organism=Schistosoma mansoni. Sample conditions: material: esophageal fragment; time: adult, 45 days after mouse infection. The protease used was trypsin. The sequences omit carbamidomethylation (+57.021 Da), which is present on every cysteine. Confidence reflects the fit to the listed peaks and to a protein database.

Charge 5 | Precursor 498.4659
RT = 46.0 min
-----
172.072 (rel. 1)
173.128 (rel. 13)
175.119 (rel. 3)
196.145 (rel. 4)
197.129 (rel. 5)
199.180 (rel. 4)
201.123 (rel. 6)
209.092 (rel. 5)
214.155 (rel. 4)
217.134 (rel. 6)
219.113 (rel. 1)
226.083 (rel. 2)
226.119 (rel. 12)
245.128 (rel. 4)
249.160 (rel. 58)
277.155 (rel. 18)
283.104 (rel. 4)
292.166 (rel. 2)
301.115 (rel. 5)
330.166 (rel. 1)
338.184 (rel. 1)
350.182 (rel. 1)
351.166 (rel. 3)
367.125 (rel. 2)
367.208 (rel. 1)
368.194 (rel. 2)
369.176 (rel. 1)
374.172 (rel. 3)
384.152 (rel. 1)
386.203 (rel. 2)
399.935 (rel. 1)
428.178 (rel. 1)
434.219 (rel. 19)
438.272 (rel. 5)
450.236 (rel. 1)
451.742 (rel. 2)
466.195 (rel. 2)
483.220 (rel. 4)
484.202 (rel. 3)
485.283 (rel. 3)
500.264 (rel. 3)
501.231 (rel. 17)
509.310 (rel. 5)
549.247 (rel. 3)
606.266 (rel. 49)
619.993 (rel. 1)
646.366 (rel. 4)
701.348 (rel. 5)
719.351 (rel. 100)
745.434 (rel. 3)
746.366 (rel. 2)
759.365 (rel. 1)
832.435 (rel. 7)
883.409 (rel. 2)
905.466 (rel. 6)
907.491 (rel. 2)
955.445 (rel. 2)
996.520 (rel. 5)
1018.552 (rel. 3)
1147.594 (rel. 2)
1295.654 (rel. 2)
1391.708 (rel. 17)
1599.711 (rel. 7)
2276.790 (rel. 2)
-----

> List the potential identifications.
TVENGIQINKPFELCVHAYKK
ID confidence: 99%

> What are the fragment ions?
173.128 = a2+, 201.123 = b2+, 330.166 = b3+, 438.272 = y3+, 483.220 = b5-H2O+, 484.202 = b5-NH3+, 501.231 = b5+, 509.310 = y4+, 646.366 = y5+, 745.434 = y6+, 905.466 = y7+, 1018.552 = y8+, 1147.594 = y9+, 1391.708 = y11+

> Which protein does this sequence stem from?
Galectin domain-containing protein (A0A3Q0KNB5), residues 83 to 103 (not unique: other genes encoding it, 1).